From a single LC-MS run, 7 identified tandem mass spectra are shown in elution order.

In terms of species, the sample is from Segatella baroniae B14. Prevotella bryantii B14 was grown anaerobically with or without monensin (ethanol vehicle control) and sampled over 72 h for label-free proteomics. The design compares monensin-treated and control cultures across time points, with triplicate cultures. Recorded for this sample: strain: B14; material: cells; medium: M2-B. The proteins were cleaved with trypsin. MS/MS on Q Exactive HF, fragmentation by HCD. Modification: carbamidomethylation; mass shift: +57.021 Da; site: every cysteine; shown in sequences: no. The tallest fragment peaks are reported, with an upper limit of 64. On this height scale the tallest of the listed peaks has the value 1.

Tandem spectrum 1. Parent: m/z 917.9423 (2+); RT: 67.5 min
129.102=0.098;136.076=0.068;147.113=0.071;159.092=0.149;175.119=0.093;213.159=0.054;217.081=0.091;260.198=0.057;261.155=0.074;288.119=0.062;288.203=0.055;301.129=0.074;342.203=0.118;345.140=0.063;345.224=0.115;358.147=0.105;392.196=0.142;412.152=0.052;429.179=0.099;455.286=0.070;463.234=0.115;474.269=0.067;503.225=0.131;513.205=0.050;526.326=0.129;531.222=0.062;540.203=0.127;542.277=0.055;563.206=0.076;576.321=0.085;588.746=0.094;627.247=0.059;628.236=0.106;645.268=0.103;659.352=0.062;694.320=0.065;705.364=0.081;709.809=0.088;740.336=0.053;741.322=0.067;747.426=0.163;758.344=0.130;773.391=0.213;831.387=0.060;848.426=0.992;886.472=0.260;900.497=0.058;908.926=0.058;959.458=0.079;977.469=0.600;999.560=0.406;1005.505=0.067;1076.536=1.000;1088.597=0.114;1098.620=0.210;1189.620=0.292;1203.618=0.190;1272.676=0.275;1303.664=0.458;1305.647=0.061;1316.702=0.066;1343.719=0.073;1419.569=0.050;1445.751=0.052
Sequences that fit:
  SEAGWNIVEPNYEGIR picked at isotope +1 [very high, 99%]
Marked peaks:
129.102=0.098 unassigned;136.076=0.068 imm Y;147.113=0.071 unassigned;159.092=0.149 imm W;175.119=0.093 y1;213.159=0.054 internal IV;217.081=0.091 b2;260.198=0.057 unassigned;261.155=0.074 unassigned;288.119=0.062 b3;288.203=0.055 y2;301.129=0.074 internal WN;342.203=0.118 internal IVE;345.140=0.063 b4;345.224=0.115 y3;358.147=0.105 unassigned;392.196=0.142 unassigned;412.152=0.052 unassigned;429.179=0.099 unassigned;455.286=0.070 unassigned;463.234=0.115 unassigned;474.269=0.067 y4;503.225=0.131 a5;513.205=0.050 b5-H2O;526.326=0.129 unassigned;531.222=0.062 b5;540.203=0.127 unassigned;542.277=0.055 unassigned;563.206=0.076 unassigned;576.321=0.085 unassigned;588.746=0.094 unassigned;627.247=0.059 b6-H2O;628.236=0.106 b6-NH3;645.268=0.103 b6;659.352=0.062 unassigned;694.320=0.065 unassigned;705.364=0.081 unassigned;709.809=0.088 unassigned;740.336=0.053 b7-H2O;741.322=0.067 b7-NH3;747.426=0.163 unassigned;758.344=0.130 b7;773.391=0.213 unassigned;831.387=0.060 unassigned;848.426=0.992 y7;886.472=0.260 unassigned;900.497=0.058 unassigned;908.926=0.058 precursor-NH3 2+;959.458=0.079 y8-H2O;977.469=0.600 y8;999.560=0.406 unassigned;1005.505=0.067 unassigned;1076.536=1.000 y9;1088.597=0.114 unassigned;1098.620=0.210 unassigned;1189.620=0.292 y10;1203.618=0.190 unassigned;1272.676=0.275 unassigned;1303.664=0.458 y11;1305.647=0.061 unassigned;1316.702=0.066 unassigned;1343.719=0.073 unassigned;1419.569=0.050 unassigned;1445.751=0.052 unassigned

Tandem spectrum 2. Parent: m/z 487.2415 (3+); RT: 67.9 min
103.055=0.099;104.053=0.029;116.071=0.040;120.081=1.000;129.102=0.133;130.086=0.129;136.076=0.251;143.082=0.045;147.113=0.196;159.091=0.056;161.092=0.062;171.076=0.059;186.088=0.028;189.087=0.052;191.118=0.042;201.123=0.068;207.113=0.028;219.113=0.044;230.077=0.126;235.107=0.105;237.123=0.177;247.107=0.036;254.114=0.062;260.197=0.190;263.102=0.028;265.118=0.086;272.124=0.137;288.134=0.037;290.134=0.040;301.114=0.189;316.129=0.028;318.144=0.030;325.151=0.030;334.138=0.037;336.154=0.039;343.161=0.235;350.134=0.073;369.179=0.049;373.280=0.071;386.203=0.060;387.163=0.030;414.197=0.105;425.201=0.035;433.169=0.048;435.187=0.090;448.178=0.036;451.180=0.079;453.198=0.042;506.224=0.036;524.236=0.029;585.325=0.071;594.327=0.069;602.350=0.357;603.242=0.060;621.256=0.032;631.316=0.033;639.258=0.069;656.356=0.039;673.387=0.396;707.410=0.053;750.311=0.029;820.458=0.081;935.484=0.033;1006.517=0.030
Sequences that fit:
  TSTYADFANDIIK picked at isotope +1 [very high, 99%]
Marked peaks:
103.055=0.099 unassigned;104.053=0.029 unassigned;116.071=0.040 unassigned;120.081=1.000 imm F;129.102=0.133 y1-H2O;130.086=0.129 y1-NH3;136.076=0.251 imm Y;143.082=0.045 unassigned;147.113=0.196 y1;159.091=0.056 unassigned;161.092=0.062 a2;171.076=0.059 b2-H2O;186.088=0.028 internal AN;189.087=0.052 b2;191.118=0.042 internal FA-CO;201.123=0.068 unassigned;207.113=0.028 internal YA-CO;219.113=0.044 internal FA;230.077=0.126 internal ND;235.107=0.105 internal YA;237.123=0.177 internal TY-CO;247.107=0.036 internal TY-H2O;254.114=0.062 unassigned;260.197=0.190 y2;263.102=0.028 internal DF;265.118=0.086 internal TY;272.124=0.137 b3-H2O;288.134=0.037 unassigned;290.134=0.040 b3;301.114=0.189 internal AND;316.129=0.028 unassigned;318.144=0.030 internal TYA-H2O;325.151=0.030 unassigned;334.138=0.037 internal ADF;336.154=0.039 internal TYA;343.161=0.235 internal NDI;350.134=0.073 internal YAD;369.179=0.049 unassigned;373.280=0.071 y3;386.203=0.060 unassigned;387.163=0.030 unassigned;414.197=0.105 internal ANDI;425.201=0.035 a4;433.169=0.048 unassigned;435.187=0.090 b4-H2O;448.178=0.036 unassigned;451.180=0.079 internal TYAD;453.198=0.042 b4;506.224=0.036 b5-H2O;524.236=0.029 b5;585.325=0.071 y5-NH3;594.327=0.069 unassigned;602.350=0.357 y5;603.242=0.060 unassigned;621.256=0.032 b6-H2O;631.316=0.033 unassigned;639.258=0.069 b6;656.356=0.039 y6-NH3;673.387=0.396 y6;707.410=0.053 unassigned;750.311=0.029 unassigned;820.458=0.081 y7;935.484=0.033 y8;1006.517=0.030 y9

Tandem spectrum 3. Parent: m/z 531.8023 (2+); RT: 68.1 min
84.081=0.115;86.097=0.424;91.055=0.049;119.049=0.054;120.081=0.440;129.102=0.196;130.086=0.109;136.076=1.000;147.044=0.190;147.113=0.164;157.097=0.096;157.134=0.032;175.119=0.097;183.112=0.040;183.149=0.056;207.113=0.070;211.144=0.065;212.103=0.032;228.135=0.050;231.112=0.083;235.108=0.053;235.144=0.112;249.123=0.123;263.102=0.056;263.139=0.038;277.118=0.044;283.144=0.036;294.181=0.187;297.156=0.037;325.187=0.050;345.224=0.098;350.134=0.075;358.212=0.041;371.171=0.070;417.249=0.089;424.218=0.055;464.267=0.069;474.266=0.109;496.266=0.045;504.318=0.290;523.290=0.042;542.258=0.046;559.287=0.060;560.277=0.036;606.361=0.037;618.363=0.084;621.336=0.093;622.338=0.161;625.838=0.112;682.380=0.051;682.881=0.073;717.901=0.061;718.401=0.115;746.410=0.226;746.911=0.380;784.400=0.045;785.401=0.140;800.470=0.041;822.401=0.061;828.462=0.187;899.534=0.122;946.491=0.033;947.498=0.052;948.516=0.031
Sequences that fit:
  YVS(-18.01)LNPLFK [high, 90%]
Marked peaks:
84.081=0.115 imm K-NH3;86.097=0.424 imm L/I;91.055=0.049 unassigned;119.049=0.054 unassigned;120.081=0.440 imm F;129.102=0.196 y1-H2O;130.086=0.109 y1-NH3;136.076=1.000 imm Y;147.044=0.190 unassigned;147.113=0.164 y1;157.097=0.096 unassigned;157.134=0.032 unassigned;175.119=0.097 unassigned;183.112=0.040 internal S(-18.01)L;183.149=0.056 internal PL-CO;207.113=0.070 unassigned;211.144=0.065 internal PL;212.103=0.032 internal NP;228.135=0.050 internal LN;231.112=0.083 unassigned;235.108=0.053 unassigned;235.144=0.112 a2;249.123=0.123 unassigned;263.102=0.056 unassigned;263.139=0.038 b2;277.118=0.044 unassigned;283.144=0.036 unassigned;294.181=0.187 y2;297.156=0.037 internal S(-18.01)LN;325.187=0.050 internal LNP;345.224=0.098 unassigned;350.134=0.075 unassigned;358.212=0.041 internal PLF;371.171=0.070 unassigned;417.249=0.089 unassigned;424.218=0.055 unassigned;464.267=0.069 unassigned;474.266=0.109 unassigned;496.266=0.045 unassigned;504.318=0.290 y4;523.290=0.042 precursor-NH3 2+;542.258=0.046 b5-NH3;559.287=0.060 b5;560.277=0.036 unassigned;606.361=0.037 unassigned;618.363=0.084 y5;621.336=0.093 unassigned;622.338=0.161 unassigned;625.838=0.112 unassigned;682.380=0.051 unassigned;682.881=0.073 unassigned;717.901=0.061 unassigned;718.401=0.115 unassigned;746.410=0.226 unassigned;746.911=0.380 unassigned;784.400=0.045 unassigned;785.401=0.140 unassigned;800.470=0.041 y7;822.401=0.061 unassigned;828.462=0.187 unassigned;899.534=0.122 y8;946.491=0.033 unassigned;947.498=0.052 unassigned;948.516=0.031 unassigned

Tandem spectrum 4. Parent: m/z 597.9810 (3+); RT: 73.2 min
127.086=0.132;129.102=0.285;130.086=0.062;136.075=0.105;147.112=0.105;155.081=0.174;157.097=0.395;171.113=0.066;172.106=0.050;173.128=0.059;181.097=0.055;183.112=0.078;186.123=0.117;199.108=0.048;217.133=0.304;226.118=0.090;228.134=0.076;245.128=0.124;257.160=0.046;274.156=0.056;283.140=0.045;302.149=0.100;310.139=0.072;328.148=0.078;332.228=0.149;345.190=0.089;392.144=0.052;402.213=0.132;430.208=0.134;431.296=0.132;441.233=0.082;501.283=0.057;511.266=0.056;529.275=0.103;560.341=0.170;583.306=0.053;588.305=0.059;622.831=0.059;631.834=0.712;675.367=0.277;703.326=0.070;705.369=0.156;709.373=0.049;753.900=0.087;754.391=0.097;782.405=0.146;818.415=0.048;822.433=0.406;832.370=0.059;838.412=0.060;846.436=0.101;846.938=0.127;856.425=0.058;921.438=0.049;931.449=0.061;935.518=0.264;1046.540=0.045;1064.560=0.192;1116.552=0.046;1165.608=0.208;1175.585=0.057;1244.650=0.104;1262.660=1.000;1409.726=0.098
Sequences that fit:
  VGAGPFPTELFDEVGKK picked at isotope +1 [very high, 99%]
Marked peaks:
127.086=0.132 internal GP-CO;129.102=0.285 a2;130.086=0.062 y1-NH3;136.075=0.105 unassigned;147.112=0.105 y1;155.081=0.174 internal GP;157.097=0.395 b2;171.113=0.066 internal PT-CO;172.106=0.050 unassigned;173.128=0.059 unassigned;181.097=0.055 internal PT-H2O;183.112=0.078 unassigned;186.123=0.117 internal GK;199.108=0.048 internal PT;217.133=0.304 internal PF-CO;226.118=0.090 internal AGP;228.134=0.076 b3;245.128=0.124 internal PF;257.160=0.046 unassigned;274.156=0.056 unassigned;283.140=0.045 internal GAGP;302.149=0.100 internal GPF;310.139=0.072 internal PTE-H2O;328.148=0.078 internal PTE;332.228=0.149 y3;345.190=0.089 unassigned;392.144=0.052 internal FDE;402.213=0.132 unassigned;430.208=0.134 unassigned;431.296=0.132 y4;441.233=0.082 internal PTEL;501.283=0.057 a6;511.266=0.056 b6-H2O;529.275=0.103 b6;560.341=0.170 y5;583.306=0.053 y10 2+;588.305=0.059 internal PTELF;622.831=0.059 y11-H2O 2+;631.834=0.712 y11 2+;675.367=0.277 y6;703.326=0.070 internal PTELFD;705.369=0.156 y12 2+;709.373=0.049 unassigned;753.900=0.087 y13 2+;754.391=0.097 unassigned;782.405=0.146 y14 2+;818.415=0.048 unassigned;822.433=0.406 y7;832.370=0.059 unassigned;838.412=0.060 b9-H2O;846.436=0.101 y16 2+;846.938=0.127 y16 2+ M+1;856.425=0.058 b9;921.438=0.049 unassigned;931.449=0.061 unassigned;935.518=0.264 y8;1046.540=0.045 y9-H2O;1064.560=0.192 y9;1116.552=0.046 unassigned;1165.608=0.208 y10;1175.585=0.057 unassigned;1244.650=0.104 y11-H2O;1262.660=1.000 y11;1409.726=0.098 y12

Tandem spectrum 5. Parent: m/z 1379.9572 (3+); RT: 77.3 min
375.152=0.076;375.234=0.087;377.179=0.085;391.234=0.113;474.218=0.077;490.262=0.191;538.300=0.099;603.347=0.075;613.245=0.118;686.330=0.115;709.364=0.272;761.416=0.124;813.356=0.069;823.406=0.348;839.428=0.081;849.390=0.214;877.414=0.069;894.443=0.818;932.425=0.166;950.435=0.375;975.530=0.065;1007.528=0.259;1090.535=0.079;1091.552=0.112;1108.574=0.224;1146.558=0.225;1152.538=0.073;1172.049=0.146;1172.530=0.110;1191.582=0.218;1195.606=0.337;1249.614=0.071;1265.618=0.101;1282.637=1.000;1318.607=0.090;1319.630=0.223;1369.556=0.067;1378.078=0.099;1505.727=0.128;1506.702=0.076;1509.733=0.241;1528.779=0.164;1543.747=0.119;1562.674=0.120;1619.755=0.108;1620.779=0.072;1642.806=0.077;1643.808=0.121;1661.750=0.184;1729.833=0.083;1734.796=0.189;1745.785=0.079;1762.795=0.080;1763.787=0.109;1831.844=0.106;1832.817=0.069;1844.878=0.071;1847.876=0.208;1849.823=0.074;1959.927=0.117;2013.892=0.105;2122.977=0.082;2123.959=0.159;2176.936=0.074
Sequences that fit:
  FGSGSHLYTPVGDEDVTSYYDDSNFVSSTIANGNYLSR picked at isotope +3 [very high, 98%]
Marked peaks:
375.152=0.076 unassigned;375.234=0.087 y3;377.179=0.085 unassigned;391.234=0.113 unassigned;474.218=0.077 unassigned;490.262=0.191 unassigned;538.300=0.099 y4;603.347=0.075 unassigned;613.245=0.118 internal PVGDED;686.330=0.115 b7;709.364=0.272 y6;761.416=0.124 unassigned;813.356=0.069 unassigned;823.406=0.348 y7;839.428=0.081 unassigned;849.390=0.214 b8;877.414=0.069 y8-NH3;894.443=0.818 y8;932.425=0.166 b9-H2O;950.435=0.375 b9;975.530=0.065 unassigned;1007.528=0.259 y9;1090.535=0.079 unassigned;1091.552=0.112 y10-NH3;1108.574=0.224 y10;1146.558=0.225 b11;1152.538=0.073 unassigned;1172.049=0.146 unassigned;1172.530=0.110 unassigned;1191.582=0.218 unassigned;1195.606=0.337 y11;1249.614=0.071 unassigned;1265.618=0.101 y12-NH3;1282.637=1.000 y12;1318.607=0.090 b13;1319.630=0.223 unassigned;1369.556=0.067 unassigned;1378.078=0.099 unassigned;1505.727=0.128 unassigned;1506.702=0.076 unassigned;1509.733=0.241 unassigned;1528.779=0.164 y14;1543.747=0.119 unassigned;1562.674=0.120 b15;1619.755=0.108 unassigned;1620.779=0.072 unassigned;1642.806=0.077 y15;1643.808=0.121 y15 M+1;1661.750=0.184 b16;1729.833=0.083 unassigned;1734.796=0.189 a17;1745.785=0.079 unassigned;1762.795=0.080 b17;1763.787=0.109 b17 M+1;1831.844=0.106 unassigned;1832.817=0.069 unassigned;1844.878=0.071 y17;1847.876=0.208 unassigned;1849.823=0.074 b18;1959.927=0.117 unassigned;2013.892=0.105 unassigned;2122.977=0.082 y19;2123.959=0.159 unassigned;2176.936=0.074 unassigned

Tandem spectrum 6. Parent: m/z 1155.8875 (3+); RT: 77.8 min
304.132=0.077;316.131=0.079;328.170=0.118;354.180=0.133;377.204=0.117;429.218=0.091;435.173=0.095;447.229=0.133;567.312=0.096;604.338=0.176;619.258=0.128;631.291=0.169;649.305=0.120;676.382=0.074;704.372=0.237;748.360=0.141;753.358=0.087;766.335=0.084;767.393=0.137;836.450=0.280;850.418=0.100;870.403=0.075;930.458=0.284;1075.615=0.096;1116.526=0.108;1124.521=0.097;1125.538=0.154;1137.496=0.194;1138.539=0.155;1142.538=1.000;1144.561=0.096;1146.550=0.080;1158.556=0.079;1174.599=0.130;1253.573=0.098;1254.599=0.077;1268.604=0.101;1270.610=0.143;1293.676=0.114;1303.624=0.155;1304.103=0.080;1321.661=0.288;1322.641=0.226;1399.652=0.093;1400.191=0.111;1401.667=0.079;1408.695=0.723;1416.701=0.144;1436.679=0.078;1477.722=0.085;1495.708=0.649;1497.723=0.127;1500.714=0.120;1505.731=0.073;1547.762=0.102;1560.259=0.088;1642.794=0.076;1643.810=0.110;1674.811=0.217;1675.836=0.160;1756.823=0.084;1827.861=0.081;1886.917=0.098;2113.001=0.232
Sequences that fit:
  LTMTW(+15.99)PIAAVDHPSTANFPQQPDYYNLTEK picked at isotope +1 [very high, 99%]
Marked peaks:
304.132=0.077 internal TW(+15.99);316.131=0.079 unassigned;328.170=0.118 b3-H2O;354.180=0.133 internal PQQ;377.204=0.117 y3;429.218=0.091 b4-H2O;435.173=0.095 internal MTW(+15.99);447.229=0.133 b4;567.312=0.096 unassigned;604.338=0.176 y5;619.258=0.128 unassigned;631.291=0.169 b5-H2O;649.305=0.120 b5;676.382=0.074 unassigned;704.372=0.237 unassigned;748.360=0.141 y12 2+;753.358=0.087 unassigned;766.335=0.084 unassigned;767.393=0.137 y6;836.450=0.280 unassigned;850.418=0.100 unassigned;870.403=0.075 y14-NH3 2+;930.458=0.284 b8;1075.615=0.096 unassigned;1116.526=0.108 y19-H2O 2+;1124.521=0.097 y9-H2O;1125.538=0.154 y19 2+;1137.496=0.194 unassigned;1138.539=0.155 unassigned;1142.538=1.000 y9;1144.561=0.096 unassigned;1146.550=0.080 unassigned;1158.556=0.079 unassigned;1174.599=0.130 unassigned;1253.573=0.098 y10-NH3;1254.599=0.077 unassigned;1268.604=0.101 unassigned;1270.610=0.143 y10;1293.676=0.114 unassigned;1303.624=0.155 y23 2+;1304.103=0.080 unassigned;1321.661=0.288 unassigned;1322.641=0.226 unassigned;1399.652=0.093 y25-H2O 2+;1400.191=0.111 y25-NH3 2+;1401.667=0.079 unassigned;1408.695=0.723 y25 2+;1416.701=0.144 unassigned;1436.679=0.078 unassigned;1477.722=0.085 y12-H2O;1495.708=0.649 y12;1497.723=0.127 unassigned;1500.714=0.120 y26-H2O 2+;1505.731=0.073 unassigned;1547.762=0.102 unassigned;1560.259=0.088 y27 2+;1642.794=0.076 y13;1643.810=0.110 y13 M+1;1674.811=0.217 unassigned;1675.836=0.160 unassigned;1756.823=0.084 y14;1827.861=0.081 y15;1886.917=0.098 unassigned;2113.001=0.232 y18

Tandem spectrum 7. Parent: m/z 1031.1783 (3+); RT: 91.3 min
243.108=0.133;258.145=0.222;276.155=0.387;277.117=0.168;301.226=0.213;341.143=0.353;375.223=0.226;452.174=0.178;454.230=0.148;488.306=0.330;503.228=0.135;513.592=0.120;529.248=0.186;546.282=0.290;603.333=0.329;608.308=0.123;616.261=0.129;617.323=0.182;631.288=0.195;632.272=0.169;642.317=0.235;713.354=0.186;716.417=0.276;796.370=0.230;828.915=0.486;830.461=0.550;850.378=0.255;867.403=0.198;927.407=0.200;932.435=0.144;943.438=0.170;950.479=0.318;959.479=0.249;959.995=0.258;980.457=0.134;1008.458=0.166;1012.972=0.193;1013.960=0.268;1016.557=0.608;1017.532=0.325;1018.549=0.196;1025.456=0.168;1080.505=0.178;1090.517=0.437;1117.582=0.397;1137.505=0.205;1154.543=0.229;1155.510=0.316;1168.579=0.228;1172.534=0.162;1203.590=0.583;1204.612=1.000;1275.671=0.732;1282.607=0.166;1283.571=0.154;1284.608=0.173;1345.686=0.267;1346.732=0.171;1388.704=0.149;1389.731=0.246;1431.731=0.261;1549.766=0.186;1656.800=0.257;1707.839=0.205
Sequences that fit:
  GTNQTFFATGFPIGTCLASTWNLDLVEK picked at isotope +3 [very high, 99%]
Marked peaks:
243.108=0.133 internal NQ;258.145=0.222 y2-H2O;276.155=0.387 y2;277.117=0.168 unassigned;301.226=0.213 unassigned;341.143=0.353 unassigned;375.223=0.226 y3;452.174=0.178 unassigned;454.230=0.148 unassigned;488.306=0.330 y4;503.228=0.135 unassigned;513.592=0.120 unassigned;529.248=0.186 unassigned;546.282=0.290 unassigned;603.333=0.329 y5;608.308=0.123 unassigned;616.261=0.129 unassigned;617.323=0.182 unassigned;631.288=0.195 b6-H2O;632.272=0.169 b6-NH3;642.317=0.235 unassigned;713.354=0.186 unassigned;716.417=0.276 y6;796.370=0.230 b7;828.915=0.486 unassigned;830.461=0.550 y7;850.378=0.255 b8-NH3;867.403=0.198 b8;927.407=0.200 unassigned;932.435=0.144 unassigned;943.438=0.170 unassigned;950.479=0.318 y17-NH3 2+;959.479=0.249 unassigned;959.995=0.258 unassigned;980.457=0.134 unassigned;1008.458=0.166 unassigned;1012.972=0.193 unassigned;1013.960=0.268 unassigned;1016.557=0.608 unassigned;1017.532=0.325 unassigned;1018.549=0.196 unassigned;1025.456=0.168 b10;1080.505=0.178 unassigned;1090.517=0.437 unassigned;1117.582=0.397 y9;1137.505=0.205 unassigned;1154.543=0.229 b11-H2O;1155.510=0.316 b11-NH3;1168.579=0.228 unassigned;1172.534=0.162 b11;1203.590=0.583 unassigned;1204.612=1.000 y10;1275.671=0.732 y11;1282.607=0.166 unassigned;1283.571=0.154 unassigned;1284.608=0.173 unassigned;1345.686=0.267 unassigned;1346.732=0.171 unassigned;1388.704=0.149 unassigned;1389.731=0.246 unassigned;1431.731=0.261 unassigned;1549.766=0.186 unassigned;1656.800=0.257 unassigned;1707.839=0.205 unassigned